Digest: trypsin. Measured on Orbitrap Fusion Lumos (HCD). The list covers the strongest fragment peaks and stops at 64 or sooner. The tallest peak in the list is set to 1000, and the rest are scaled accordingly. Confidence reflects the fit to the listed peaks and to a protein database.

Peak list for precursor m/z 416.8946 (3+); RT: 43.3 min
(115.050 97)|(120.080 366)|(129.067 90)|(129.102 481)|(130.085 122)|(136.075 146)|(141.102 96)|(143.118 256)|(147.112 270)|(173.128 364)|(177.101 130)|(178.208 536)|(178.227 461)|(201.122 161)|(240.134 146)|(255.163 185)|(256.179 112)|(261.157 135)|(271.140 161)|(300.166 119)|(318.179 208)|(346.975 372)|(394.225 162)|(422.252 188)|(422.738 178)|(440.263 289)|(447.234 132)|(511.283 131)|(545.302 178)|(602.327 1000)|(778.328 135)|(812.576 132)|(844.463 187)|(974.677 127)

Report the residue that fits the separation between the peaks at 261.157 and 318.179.
The spacing of 57.022 matches glycine (G), whose residue mass is 57.021.

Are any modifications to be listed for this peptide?
Yes. Modification(s): a diglycine remnant of ubiquitin on K5.

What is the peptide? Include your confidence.
LSGFK(gg)GGGLGNK (prob. 99%)

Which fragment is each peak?
  147.112 y1
  261.157 y2
  318.179 y3
  545.302 y6
  602.327 y7
  844.463 y8
  422.738 y8++
  201.122 b2
  129.102 y1-H2O
  130.085 y1-NH3
  300.166 y3-H2O
  240.134 b3-H2O
  173.128 a2
  115.050 internal-GG
  447.234 internal-GFK(gg)
  120.080 F immonium

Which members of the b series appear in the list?
b2.